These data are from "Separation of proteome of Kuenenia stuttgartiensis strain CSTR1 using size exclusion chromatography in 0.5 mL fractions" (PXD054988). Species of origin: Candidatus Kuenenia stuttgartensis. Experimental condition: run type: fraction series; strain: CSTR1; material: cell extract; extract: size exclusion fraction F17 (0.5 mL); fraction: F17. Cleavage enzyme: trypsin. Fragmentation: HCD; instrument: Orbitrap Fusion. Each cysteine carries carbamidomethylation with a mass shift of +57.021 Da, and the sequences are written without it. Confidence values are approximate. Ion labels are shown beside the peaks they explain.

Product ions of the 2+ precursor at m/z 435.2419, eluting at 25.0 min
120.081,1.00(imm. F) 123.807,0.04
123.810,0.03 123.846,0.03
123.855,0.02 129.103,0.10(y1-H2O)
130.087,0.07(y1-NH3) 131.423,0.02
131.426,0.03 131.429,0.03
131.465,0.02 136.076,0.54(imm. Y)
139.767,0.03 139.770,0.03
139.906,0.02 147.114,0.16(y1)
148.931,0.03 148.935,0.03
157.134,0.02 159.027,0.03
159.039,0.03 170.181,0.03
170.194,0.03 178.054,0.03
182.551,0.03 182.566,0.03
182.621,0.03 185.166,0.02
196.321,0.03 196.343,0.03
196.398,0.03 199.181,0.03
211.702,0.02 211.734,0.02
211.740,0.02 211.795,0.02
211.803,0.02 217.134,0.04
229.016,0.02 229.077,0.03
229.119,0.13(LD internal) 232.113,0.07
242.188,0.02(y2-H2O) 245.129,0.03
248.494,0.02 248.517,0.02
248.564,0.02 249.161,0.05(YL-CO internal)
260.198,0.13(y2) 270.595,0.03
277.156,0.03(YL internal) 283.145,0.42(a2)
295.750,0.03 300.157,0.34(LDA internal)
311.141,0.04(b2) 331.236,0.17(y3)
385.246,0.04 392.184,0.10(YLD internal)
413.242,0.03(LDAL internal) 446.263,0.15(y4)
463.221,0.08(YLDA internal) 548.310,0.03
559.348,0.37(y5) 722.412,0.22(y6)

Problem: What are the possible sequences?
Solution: FYLDALK (confident)